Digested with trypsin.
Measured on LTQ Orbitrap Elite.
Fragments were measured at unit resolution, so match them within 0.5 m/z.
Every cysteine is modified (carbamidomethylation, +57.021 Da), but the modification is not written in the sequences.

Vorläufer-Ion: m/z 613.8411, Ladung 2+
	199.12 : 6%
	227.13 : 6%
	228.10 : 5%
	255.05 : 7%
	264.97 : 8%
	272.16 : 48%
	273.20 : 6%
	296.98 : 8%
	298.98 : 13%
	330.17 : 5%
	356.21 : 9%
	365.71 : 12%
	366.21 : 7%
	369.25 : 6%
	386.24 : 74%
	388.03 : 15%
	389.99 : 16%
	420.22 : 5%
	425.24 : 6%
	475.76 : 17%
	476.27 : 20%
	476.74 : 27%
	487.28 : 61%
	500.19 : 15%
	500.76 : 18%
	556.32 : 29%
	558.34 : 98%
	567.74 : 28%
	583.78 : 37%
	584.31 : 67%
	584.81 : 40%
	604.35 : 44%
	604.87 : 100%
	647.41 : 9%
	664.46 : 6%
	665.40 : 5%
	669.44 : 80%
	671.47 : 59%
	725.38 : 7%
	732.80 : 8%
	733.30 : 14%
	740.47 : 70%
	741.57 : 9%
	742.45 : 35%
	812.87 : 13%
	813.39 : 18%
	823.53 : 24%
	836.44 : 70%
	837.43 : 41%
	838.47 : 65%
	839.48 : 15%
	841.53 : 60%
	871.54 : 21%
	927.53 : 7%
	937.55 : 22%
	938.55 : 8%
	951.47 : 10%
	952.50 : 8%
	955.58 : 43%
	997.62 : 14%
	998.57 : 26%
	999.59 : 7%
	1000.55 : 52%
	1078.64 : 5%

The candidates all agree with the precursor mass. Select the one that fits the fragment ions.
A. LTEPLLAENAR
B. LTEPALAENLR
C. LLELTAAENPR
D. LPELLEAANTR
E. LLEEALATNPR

Answer: E
Count of matched b and y ions: 0 for A, 0 for B, 9 for C, 4 for D and 16 for E.

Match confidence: 0.99
Peak assignments:
  272.16 y2
  386.24 y3
  487.28 y4
  558.34 y5
  671.47 y6
  742.45 y7
  871.54 y8
  1000.55 y9
  500.76 y9++
  227.13 b2
  356.21 b3
  556.32 b5
  669.44 b6
  740.47 b7
  841.53 b8
  955.58 b9
  369.25 y3-NH3
  725.38 y7-NH3
  823.53 b8-H2O
  937.55 b9-H2O
  199.12 a2
  927.53 a9
  604.87 p-H2O++
  741.57 b7 iso1